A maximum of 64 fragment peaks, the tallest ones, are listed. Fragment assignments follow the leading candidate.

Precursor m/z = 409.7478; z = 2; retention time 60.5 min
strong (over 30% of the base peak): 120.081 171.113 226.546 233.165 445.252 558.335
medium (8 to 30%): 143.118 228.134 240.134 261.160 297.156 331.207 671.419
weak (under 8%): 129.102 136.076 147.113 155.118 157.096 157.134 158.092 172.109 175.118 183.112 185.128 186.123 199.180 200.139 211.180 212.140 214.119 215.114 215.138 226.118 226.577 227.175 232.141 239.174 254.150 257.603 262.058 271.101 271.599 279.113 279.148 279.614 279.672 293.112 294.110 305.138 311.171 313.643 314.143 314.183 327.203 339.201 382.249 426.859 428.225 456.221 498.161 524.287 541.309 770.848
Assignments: 120.081 imm. F; 129.102 VG-CO internal; 157.096 VG internal; 158.092 y1-NH3; 175.118 y1; 186.123 NV-CO internal; 199.180 LI-CO internal; 200.139 IN-CO internal; 214.119 NV internal; 215.114 y2-NH3; 227.175 LI internal; 228.134 IN internal; 232.141 y2; 233.165 a2; 261.160 b2; 279.672 y5^2; 314.183 y3-NH3; 327.203 INV internal; 331.207 y3; 428.225 y4-NH3; 445.252 y4; 541.309 y5-NH3; 558.335 y5; 671.419 y6
First choice: FLINVGR
Match confidence: 0.99
Modifications: none
Theoretical neutral mass: 817.4810 Da
Error: +0.0 ppm
Matched intensity: 65%
Cleavages seen: 6 of 6
From protein: Hydroxyacid dehydrogenase (CBS1_01925, A0ABX5QQI4)
Residues: 226-232
Observed mass: 817.481 Da
Order not shown by the fragments: none

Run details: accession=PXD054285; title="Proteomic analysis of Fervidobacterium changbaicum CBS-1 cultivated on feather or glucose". Sampled organism(s): Fervidobacterium changbaicum. Conditions of this sample: strain: CBS-1; genome: CP026721. Proteolysis was carried out with trypsin. What were the spectra measured on? Orbitrap Exploris 480.